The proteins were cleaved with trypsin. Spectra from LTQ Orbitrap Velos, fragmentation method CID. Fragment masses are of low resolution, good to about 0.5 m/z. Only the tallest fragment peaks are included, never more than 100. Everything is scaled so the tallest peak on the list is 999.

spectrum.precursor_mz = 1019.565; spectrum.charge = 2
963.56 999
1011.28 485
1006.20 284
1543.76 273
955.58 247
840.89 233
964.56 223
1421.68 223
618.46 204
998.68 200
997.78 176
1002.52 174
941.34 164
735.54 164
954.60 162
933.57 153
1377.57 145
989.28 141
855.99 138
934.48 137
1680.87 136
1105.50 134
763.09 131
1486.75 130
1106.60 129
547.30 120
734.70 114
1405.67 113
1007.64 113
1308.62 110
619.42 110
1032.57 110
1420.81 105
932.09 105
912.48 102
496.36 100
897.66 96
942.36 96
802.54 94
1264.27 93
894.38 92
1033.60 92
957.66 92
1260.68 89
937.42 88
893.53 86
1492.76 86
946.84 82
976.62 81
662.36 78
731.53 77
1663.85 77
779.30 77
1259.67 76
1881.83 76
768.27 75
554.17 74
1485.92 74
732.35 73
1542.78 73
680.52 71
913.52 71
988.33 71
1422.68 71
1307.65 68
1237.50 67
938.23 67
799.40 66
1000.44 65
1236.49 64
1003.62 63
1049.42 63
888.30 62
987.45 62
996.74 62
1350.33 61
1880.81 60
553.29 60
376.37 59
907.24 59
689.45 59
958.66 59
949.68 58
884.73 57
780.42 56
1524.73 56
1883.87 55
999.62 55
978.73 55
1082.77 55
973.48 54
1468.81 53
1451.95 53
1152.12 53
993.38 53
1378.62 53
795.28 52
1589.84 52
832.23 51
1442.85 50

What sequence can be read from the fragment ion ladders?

Precursor m/z 1019.565, charge 2+, neutral mass 2037.115 Da.

y-ion series, C-terminus onward, starting at 19.018 (water plus a proton):
y1 376.37: +357.35 = K(+229.16)
y3 547.30: +170.93 = a mass that would fit G + N
y4 618.46: +71.16 = A
y5 731.53: +113.07 = L/I
y6 802.54: +71.01 = A
y7 933.57: +131.03 = M
y8 1032.57: +99.00 = V
y10 1259.67: +227.10 = a mass that would fit A + R, or L/I + N, or Q + V
y12 1485.92: +226.25 = a mass that would fit E + P, or L/I + L/I
y13 1542.78: +56.86 = G
Delta mass, final y ion to intact peptide (MH+): 495.34 = a mass that would fit E + H, after taking off the terminal +229.16

b ions read from the N-terminal end; the starting point is a proton (1.007):
b2 496.36: +495.35 = a mass that would fit E + H, after taking off the terminal +229.16
b3 553.29: +56.93 = G
b5 779.30: +226.01 = a mass that would fit E + P, or L/I + L/I
b6 893.53: +114.23 = N
b8 1105.50: +211.97 = a mass that would fit D + P, or L/I + V
b9 1236.49: +130.99 = M
b10 1307.65: +71.16 = A
b11 1420.81: +113.16 = L/I

Given the precursor mass, the b ion at 893.53 and the y ion at 1032.57 break bonds that are 113.03 apart: L/I

From these steps alone: <gap 495.35>G<gap 226.01>NLVMALA<gap 170.93>K[TMT6plex]. Each L may be isoleucine.

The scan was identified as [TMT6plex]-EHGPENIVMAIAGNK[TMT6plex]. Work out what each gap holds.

495.35: [TMT6plex]-EH, 495.264 by calculation
226.01: PE, 226.095 by calculation
170.93: GN, 171.064 by calculation
Its calculated mass is 2037.108 Da, and the precursor gives 2037.115.

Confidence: very high, 99%
Annotated peaks: 376.37 is y1, 496.36 is b2, 547.30 is y3, 553.29 is b3, 618.46 is y4, 619.42 is y4 iso1, 731.53 is y5, 763.09 is y13-H2O++, 779.30 is b5, 802.54 is y6, 893.53 is b6, 933.57 is y7, 1032.57 is y8, 1033.60 is y8 iso1, 1105.50 is b8, 1236.49 is b9, 1259.67 is y10, 1307.65 is b10, 1420.81 is b11, 1468.81 is y12-NH3, 1485.92 is y12, 1524.73 is y13-H2O, 1542.78 is y13